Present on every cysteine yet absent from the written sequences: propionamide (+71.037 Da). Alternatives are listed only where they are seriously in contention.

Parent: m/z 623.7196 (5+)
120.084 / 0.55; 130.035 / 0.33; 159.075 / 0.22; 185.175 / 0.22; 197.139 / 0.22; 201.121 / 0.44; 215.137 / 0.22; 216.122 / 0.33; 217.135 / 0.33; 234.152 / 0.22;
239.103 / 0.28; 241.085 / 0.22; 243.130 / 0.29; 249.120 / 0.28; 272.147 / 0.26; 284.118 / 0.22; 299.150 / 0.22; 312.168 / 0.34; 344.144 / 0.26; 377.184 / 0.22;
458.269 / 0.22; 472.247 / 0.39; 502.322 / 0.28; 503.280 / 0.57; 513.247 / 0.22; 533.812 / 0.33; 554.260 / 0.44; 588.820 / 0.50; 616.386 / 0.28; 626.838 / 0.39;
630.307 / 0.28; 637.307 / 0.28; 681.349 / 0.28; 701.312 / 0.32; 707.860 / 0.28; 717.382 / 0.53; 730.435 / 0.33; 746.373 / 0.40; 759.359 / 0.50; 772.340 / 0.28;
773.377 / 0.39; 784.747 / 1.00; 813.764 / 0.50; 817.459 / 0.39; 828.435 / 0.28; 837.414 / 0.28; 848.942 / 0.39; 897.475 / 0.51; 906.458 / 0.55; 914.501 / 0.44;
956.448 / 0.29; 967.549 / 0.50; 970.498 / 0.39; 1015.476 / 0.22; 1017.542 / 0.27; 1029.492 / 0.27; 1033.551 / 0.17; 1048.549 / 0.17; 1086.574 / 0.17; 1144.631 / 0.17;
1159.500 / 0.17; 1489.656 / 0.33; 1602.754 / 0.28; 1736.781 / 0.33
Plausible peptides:
#1 GAFTGEISPAMIKDCGVNWVILGHSERR, 0.90
Modifications: only the fixed ones | Cleavages seen: 8 of 27 | Protein match: Triosephosphate isomerase (tpi1b, A0A8P4KHR7) | Taxon: Dicentrarchus labrax | Precursor neutral mass: 3113.562 Da | Residues the ladder does not order: G1-T4, G5-I7, P9-I12, C15-W19, I21-R28
Marked peaks:
120.084  F immonium
377.184  b4
533.812  y9^2+
784.747  y20^3+
813.764  y21^3+
848.942  y14^2+
906.458  y15^2+
967.549  y8
970.498  y16^2+

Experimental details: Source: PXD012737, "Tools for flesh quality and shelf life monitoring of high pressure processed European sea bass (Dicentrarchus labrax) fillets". organism=Dicentrarchus labrax. Proteolysis: trypsin. The mass spectrometer was TripleTOF 5600.